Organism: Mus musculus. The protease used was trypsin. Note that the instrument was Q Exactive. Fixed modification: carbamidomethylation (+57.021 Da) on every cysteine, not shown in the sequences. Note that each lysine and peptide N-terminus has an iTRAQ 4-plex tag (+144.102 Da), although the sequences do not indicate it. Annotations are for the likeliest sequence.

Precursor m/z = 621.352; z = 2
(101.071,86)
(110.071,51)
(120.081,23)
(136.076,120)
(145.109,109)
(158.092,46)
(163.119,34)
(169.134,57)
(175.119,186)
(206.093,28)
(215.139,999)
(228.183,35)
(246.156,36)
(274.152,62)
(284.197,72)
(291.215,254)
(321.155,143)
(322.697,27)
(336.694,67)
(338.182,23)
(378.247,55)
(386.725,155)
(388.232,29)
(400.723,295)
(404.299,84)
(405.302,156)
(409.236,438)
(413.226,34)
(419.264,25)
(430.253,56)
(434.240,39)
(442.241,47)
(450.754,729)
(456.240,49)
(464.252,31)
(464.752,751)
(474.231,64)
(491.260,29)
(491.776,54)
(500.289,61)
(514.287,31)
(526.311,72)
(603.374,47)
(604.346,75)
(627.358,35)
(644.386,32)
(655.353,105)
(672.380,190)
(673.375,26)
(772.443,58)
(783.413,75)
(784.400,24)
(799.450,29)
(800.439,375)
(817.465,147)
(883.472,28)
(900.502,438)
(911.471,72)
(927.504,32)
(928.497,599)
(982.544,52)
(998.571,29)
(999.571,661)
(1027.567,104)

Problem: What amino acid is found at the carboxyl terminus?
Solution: V = valine.

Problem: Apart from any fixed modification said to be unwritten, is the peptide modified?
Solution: No, none.

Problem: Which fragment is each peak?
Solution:
m/z 215.139: y2
m/z 464.752: b6++
m/z 999.571: a7
m/z 928.497: b6
m/z 900.502: a6
m/z 800.439: b5
m/z 400.723: b5++
m/z 672.380: b4
m/z 145.109: intact tag
m/z 655.353: b4-NH3
m/z 1027.567: b7
m/z 101.071: imm(Q)
m/z 783.413: b5-NH3
m/z 526.311: b3-NH3
m/z 911.471: b6-NH3
m/z 336.694: b4++
m/z 274.152: b1
m/z 772.443: a5
m/z 430.253: b2
m/z 456.240: b6-NH3++
m/z 246.156: a1
m/z 413.226: b2-NH3
m/z 644.386: a4
m/z 514.287: b7++

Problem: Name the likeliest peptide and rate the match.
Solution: ERLEQQVPV
Probability correct: 98%

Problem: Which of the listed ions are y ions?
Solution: y2.

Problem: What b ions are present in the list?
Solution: b1, b2, b4, b5, b6 and b7.